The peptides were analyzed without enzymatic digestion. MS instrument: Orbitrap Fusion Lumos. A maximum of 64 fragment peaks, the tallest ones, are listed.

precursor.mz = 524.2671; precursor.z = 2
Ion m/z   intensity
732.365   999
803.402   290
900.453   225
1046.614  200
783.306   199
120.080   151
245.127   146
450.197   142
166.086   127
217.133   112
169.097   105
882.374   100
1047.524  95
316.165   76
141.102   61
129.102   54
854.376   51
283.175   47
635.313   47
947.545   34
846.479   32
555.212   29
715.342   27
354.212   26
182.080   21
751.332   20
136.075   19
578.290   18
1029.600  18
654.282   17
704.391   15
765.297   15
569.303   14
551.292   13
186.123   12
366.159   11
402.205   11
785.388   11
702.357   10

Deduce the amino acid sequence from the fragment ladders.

The precursor, m/z 524.2671 with charge state 2+, has neutral mass 1046.520 Da.

With water plus a proton (19.018) as the starting point, the y ladder from the C-terminus reads:
y1 182.080: +163.062 = Y
y? 450.197: +268.117 = a gap consistent with H + M
y? 578.290: +128.093 = K
y? 635.313: +57.023 = G
y? 732.365: +97.052 = P
y? 803.402: +71.037 = A
y? 900.453: +97.051 = P
Remaining mass between the last y ion and MH+: 147.07 = F

b-ion ladder, read starting at the N-terminus, from a single proton (1.007):
b2 245.127: +244.120 = a gap consistent with F + P, or L/I + M
b3 316.165: +71.038 = A

Combined: FPAPGK{268.117}Y. These steps give only the mass of each gap.

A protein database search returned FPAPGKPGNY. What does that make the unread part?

- PGN: calculated 268.117, observed 268.117
Total: 1046.519 Da calculated, 1046.520 Da from the precursor.

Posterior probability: 99%
Peak identities: y1 +Y (182.080), y4 +PGN (450.197), y5 +K (578.290), y6 +G (635.313), y7 +P (732.365), y8 +A (803.402), y8(2+) (402.205), y9 +P (900.453), b2 +FP (245.127), b3 +A (316.165), y7-NH3 (715.342), a2 (217.133), precursor (1047.524), int. PA-CO (141.102), int. PA (169.097), int. GK (186.123), int. PGK (283.175), int. APGK (354.212), int. PGKPGN (551.292), imm. F (120.080), imm. Y (136.075)